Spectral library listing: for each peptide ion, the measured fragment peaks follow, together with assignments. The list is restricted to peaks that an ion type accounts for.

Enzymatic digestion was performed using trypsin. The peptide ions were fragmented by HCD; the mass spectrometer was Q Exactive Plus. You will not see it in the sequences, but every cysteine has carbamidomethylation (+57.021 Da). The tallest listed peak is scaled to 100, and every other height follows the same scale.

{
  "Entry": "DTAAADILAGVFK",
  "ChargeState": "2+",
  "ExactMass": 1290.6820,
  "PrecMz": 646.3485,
  "ms2": [[115.087,21.5,"internal AA-CO"],[120.081,85.9,"imm F"],[129.102,40.7,"y1-H2O+"],[130.086,15.8,"y1-NH3+"],[143.081,22.5,"internal AA"],[147.113,32.2,"y1+"],[157.133,87.0,"internal LA-CO"],[173.092,11.2,"internal TA"],[185.129,50.0,"internal LA"],[189.087,46.4,"a2+"],[199.071,100.0,"b2-H2O+"],[201.123,34.7,"internal DI-CO"],[217.082,30.2,"b2+"],[228.133,8.1,"internal AGV"],[229.117,9.4,"internal DI"],[242.150,44.0,"internal LAG"],[258.109,13.3,"internal AAD"],[270.108,95.0,"b3-H2O+"],[288.119,45.5,"b3+"],[294.181,40.0,"y2+"],[300.155,13.2,"internal ADI"],[359.155,18.2,"b4+"],[413.239,8.3,"internal ADIL"],[450.271,29.5,"y4+"],[521.308,30.4,"y5+"],[634.390,20.7,"y6+"],[747.476,17.2,"y7+"],[862.506,23.6,"y8+"],[933.540,27.5,"y9+"],[1004.583,19.3,"y10+"],[1075.620,8.1,"y11+"]]
}
Conf.: 99%